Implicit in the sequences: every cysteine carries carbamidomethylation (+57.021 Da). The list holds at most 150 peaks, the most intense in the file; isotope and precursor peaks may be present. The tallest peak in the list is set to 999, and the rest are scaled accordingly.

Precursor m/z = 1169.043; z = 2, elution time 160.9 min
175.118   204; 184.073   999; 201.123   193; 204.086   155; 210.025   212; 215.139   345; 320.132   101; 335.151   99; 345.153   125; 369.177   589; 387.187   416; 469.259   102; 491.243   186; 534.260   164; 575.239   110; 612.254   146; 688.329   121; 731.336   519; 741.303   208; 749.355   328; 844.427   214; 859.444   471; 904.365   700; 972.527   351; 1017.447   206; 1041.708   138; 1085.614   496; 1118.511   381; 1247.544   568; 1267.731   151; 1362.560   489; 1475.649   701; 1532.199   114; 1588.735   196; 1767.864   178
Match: (+43.01)-ITEFNTLLDETLYENYCR
Conf.: moderate, 80%
Close rivals: another sequence or form [very low, 20%]
Measured neutral mass: 2336.071 Da
Assignments:
175.118 y1
215.139 internal TL
335.151 y2
369.177 b3-18
387.187 b3
534.260 b4
612.254 y4
731.336 b6-18
741.303 y5
749.355 b6
844.427 b7-18
904.365 y6
1017.447 y7
1118.511 y8
1247.544 y9
1362.560 y10
1475.649 y11
1588.735 y12

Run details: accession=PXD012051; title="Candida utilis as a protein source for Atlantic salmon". The origin of the sample is Salmo salar. Digestion of the proteins employed trypsin. MS instrument: Q Exactive.